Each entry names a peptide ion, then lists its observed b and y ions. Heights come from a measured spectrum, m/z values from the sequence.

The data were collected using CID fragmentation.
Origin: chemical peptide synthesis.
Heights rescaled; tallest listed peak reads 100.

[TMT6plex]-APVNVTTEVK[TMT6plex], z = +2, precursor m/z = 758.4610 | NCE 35
301.207 38 b(1)
376.276 27 y(1)
398.260 2 b(2)
475.344 29 y(2)
497.328 6 b(3)
559.835 1 y(8) 2+
604.387 13 y(3)
608.361 8 y(9) 2+
611.371 16 b(4)
705.434 20 y(4)
710.440 18 b(5)
806.482 43 y(5)
811.488 8 b(6)
905.551 11 y(6)
912.535 4 b(7)
1019.593 19 y(7)
1041.578 23 b(8)
1118.662 3 y(8)
1140.646 16 b(9)
1215.715 100 y(9)

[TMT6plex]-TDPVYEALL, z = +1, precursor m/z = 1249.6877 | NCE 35
446.245 46 b(2)
543.298 2 b(3)
642.366 15 b(4)
804.450 5 y(7)
805.429 19 b(5)
934.472 52 b(6)
1005.509 72 b(7)
1118.593 100 b(8)

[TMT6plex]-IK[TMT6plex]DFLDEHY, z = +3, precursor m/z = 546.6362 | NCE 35
182.081 1 y(1)
319.140 4 y(2)
343.254 1 b(1)
350.760 1 b(2) 2+
408.273 17 b(3) 2+
448.183 11 y(3)
469.698 1 y(7) 2+
481.807 3 b(4) 2+
538.349 12 b(5) 2+
595.863 100 b(6) 2+
660.384 71 b(7) 2+
728.914 7 b(8) 2+
823.362 3 y(6)

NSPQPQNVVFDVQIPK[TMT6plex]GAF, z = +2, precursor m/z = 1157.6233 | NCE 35
524.246 1 b(5)
602.350 1 y(9) 2+
651.403 4 y(4)
652.305 3 b(6)
675.885 2 y(10) 2+
725.419 3 y(11) 2+
748.456 100 y(5)
766.348 3 b(7)
774.953 1 y(12) 2+
831.974 8 y(13) 2+
861.540 21 y(6)
865.416 8 b(8)
944.530 40 y(15) 2+
964.485 14 b(9)
989.598 24 y(7)
1008.559 4 y(16) 2+
1011.055 35 b(16) 2+
1039.565 14 b(17) 2+
1057.086 47 y(17) 2+
1075.084 87 b(18) 2+
1088.667 24 y(8)
1100.602 11 y(18) 2+
1111.553 23 b(10)
1203.693 15 y(9)
1226.580 5 b(11)
1325.648 9 b(12)
1350.762 26 y(10)
1449.830 24 y(11)
1453.707 4 b(13)
1548.899 12 y(12)
1566.791 19 b(14)
1662.942 4 y(13)
1663.844 3 b(15)
1791.000 2 y(14)
1888.053 5 y(15)

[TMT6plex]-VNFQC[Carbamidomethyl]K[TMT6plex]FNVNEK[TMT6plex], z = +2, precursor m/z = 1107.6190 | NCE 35
329.239 4 b(1)
376.276 38 y(1)
443.282 13 b(2)
505.318 23 y(2)
590.350 13 b(3)
618.352 5 b(6) 2+
619.361 46 y(3)
668.903 2 y(7) 2+
691.886 2 b(7) 2+
718.430 42 y(4)
748.918 34 y(8) 2+
798.442 16 b(9) 2+
812.948 5 y(9) 2+
832.473 41 y(5)
855.464 26 b(10) 2+
878.439 16 b(5)
886.482 35 y(10) 2+
919.985 46 b(11) 2+
943.503 100 y(11) 2+
979.541 47 y(6)
1235.697 37 b(6)
1336.799 20 y(7)
1382.766 34 b(7)
1496.830 69 y(8)
1595.877 42 b(9)
1624.888 16 y(9)
1709.920 22 b(10)
1771.957 14 y(10)
1838.962 40 b(11)
1886.000 19 y(11)

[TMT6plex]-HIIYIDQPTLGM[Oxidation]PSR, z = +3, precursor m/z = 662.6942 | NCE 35
297.202 1 b(3) 2+
359.204 34 y(3)
367.229 2 b(1)
378.734 21 b(4) 2+
435.276 15 b(5) 2+
437.726 75 y(8) 2+
480.313 4 b(2)
492.789 61 b(6) 2+
501.755 16 y(9) 2+
506.239 10 y(4)
556.819 100 b(7) 2+
559.269 7 y(10) 2+
563.261 53 y(5)
593.397 21 b(3)
605.345 11 b(8) 2+
615.811 6 y(11) 2+
676.345 13 y(6)
697.343 7 y(12) 2+
712.411 23 b(10) 2+
740.922 20 b(11) 2+
753.885 2 y(13) 2+
756.461 20 b(4)
777.392 9 y(7)
810.427 2 y(14) 2+
814.439 63 b(12) 2+
869.545 16 b(5)
874.445 76 y(8)
906.482 2 b(14) 2+
984.572 17 b(6)
1002.504 7 y(9)
1112.630 33 b(7)
1117.531 6 y(10)